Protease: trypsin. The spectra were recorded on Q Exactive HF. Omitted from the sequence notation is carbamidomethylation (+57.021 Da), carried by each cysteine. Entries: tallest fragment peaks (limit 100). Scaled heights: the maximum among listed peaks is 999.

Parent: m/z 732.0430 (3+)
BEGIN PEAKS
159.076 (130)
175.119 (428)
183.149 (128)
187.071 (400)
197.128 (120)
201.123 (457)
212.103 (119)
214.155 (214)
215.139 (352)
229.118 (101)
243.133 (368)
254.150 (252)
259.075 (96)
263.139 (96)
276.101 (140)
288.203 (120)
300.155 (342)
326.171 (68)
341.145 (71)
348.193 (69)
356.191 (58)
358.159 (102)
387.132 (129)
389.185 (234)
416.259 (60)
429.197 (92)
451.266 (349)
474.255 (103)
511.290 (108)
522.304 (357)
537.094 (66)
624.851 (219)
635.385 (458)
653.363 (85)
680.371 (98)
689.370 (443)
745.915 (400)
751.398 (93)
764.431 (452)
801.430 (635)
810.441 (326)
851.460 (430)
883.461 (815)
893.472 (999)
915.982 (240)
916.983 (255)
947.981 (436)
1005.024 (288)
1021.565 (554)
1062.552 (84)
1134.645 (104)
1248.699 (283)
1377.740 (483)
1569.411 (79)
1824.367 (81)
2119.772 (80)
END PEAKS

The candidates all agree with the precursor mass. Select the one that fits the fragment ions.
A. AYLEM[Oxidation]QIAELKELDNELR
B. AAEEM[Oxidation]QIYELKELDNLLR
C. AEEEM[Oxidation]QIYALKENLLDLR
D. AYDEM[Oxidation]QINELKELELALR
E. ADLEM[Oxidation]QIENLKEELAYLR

The answer is ADLEM[Oxidation]QIENLKEELAYLR, option E.

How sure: 99%
Explained peaks: y7 893.472, y14++ 883.461, y13-NH3++ 801.430, y8 1021.565, y11 1377.740, y5 635.385, internal DL-CO 201.123, y6 764.431, y11++ 689.370, y15++ 947.981, y14-CH4SO++ 851.460, y1 175.119, b2 187.071, y12++ 745.915, internal LE 243.133, y4 522.304, internal LE-CO 215.139, y3 451.266, b3 300.155, y10 1248.699, y15-CH4SO++ 915.982, internal M[Oxidation]QI 389.185, y10++ 624.851, internal M[Oxidation]Q 276.101, a2 159.076, y2 288.203, y8++ 511.290, y9 1134.645, internal DLE 358.159, internal DL 229.118, y11-H2O++ 680.371, b4 429.197, internal LAY 348.193